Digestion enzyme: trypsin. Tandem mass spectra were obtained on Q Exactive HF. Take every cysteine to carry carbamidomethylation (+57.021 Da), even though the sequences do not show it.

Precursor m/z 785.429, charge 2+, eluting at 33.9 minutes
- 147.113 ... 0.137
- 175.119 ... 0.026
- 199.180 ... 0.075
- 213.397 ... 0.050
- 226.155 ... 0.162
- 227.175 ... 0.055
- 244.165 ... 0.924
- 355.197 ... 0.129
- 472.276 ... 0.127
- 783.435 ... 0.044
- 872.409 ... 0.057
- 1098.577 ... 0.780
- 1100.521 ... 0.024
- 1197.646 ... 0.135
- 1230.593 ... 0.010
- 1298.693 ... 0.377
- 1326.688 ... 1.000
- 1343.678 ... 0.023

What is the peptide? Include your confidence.
ILIGDRDVTDVQ(deam)PK (0.99)

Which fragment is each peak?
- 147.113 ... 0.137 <y1>
- 175.119 ... 0.026 <?>
- 199.180 ... 0.075 <a2>
- 213.397 ... 0.050 <?>
- 226.155 ... 0.162 <y2-H2O>
- 227.175 ... 0.055 <b2>
- 244.165 ... 0.924 <y2>
- 355.197 ... 0.129 <y3-H2O>
- 472.276 ... 0.127 <y4>
- 783.435 ... 0.044 <b7>
- 872.409 ... 0.057 <?>
- 1098.577 ... 0.780 <b10>
- 1100.521 ... 0.024 <?>
- 1197.646 ... 0.135 <b11>
- 1230.593 ... 0.010 <y11>
- 1298.693 ... 0.377 <a12>
- 1326.688 ... 1.000 <b12>
- 1343.678 ... 0.023 <y12>

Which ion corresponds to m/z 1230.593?
The peak at m/z 1230.593 comes from y11, that is, the last 11 residues (GDRDVTDVQPK), charge 1+.

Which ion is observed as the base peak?
Identity of m/z 1326.688: b12 - the first 12 residues (ILIGDRDVTDVQ), charge 1+.